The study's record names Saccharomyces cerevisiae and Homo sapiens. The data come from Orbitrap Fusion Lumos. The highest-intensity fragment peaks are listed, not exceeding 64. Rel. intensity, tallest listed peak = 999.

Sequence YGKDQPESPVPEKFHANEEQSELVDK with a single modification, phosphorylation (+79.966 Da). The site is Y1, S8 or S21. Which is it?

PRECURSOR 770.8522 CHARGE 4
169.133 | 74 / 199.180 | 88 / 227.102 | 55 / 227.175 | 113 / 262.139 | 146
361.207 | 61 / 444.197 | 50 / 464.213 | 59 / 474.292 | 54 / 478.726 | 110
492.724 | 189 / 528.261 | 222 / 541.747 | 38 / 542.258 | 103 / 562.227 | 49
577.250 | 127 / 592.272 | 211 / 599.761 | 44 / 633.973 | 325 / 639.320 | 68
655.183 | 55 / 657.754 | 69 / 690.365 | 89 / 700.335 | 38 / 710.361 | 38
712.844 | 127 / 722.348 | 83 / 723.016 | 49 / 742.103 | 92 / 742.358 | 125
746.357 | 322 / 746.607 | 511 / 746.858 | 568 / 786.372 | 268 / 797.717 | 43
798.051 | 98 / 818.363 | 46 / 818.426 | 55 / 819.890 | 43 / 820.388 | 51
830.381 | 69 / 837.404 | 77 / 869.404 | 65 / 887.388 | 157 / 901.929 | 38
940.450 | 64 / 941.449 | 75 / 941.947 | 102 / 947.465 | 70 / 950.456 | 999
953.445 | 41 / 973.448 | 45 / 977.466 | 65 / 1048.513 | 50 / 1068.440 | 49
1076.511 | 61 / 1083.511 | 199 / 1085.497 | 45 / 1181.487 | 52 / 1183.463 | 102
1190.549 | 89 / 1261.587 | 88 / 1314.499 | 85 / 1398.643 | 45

Ion(s) b4 at 464.213, b5 at 592.272 and y21^3+ at 830.381: match for S8, no match for Y1. A modification at S8 accounts for y16^3+ at 633.973, y6 at 690.365 and y16^2+ at 950.456, whereas one at S21 does not. Result: site S8, YGKDQPES[+79.9663]PVPEKFHANEEQSELVDK.

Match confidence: secure
Explained peaks: 227.102 int. PE | 262.139 y2 | 361.207 y3 | 444.197 b8-H3PO4^2+ | 464.213 b4 | 474.292 y4 | 492.724 b9-H3PO4^2+ | 542.258 b10-H3PO4^2+ | 592.272 b5 | 633.973 y16^3+ | 639.320 int. PEKFH | 690.365 y6 | 710.361 int. PEKFHA | 746.357 p-H3PO4^4+ | 746.607 p-H3PO4^4+ 13C | 746.858 p-H3PO4^4+ 13C2 | 818.363 b7 | 818.426 y7 | 830.381 y21^3+ | 837.404 y14^2+ | 887.388 b8-H3PO4 | 901.929 y15^2+ | 941.449 y16-H2O^2+ | 941.947 y16-NH3^2+ | 947.465 y8 | 950.456 y16^2+ | 1048.513 y18^2+ | 1076.511 y9 | 1083.511 b10-H3PO4 | 1181.487 b10 | 1190.549 y10 | 1261.587 y11 | 1398.643 y12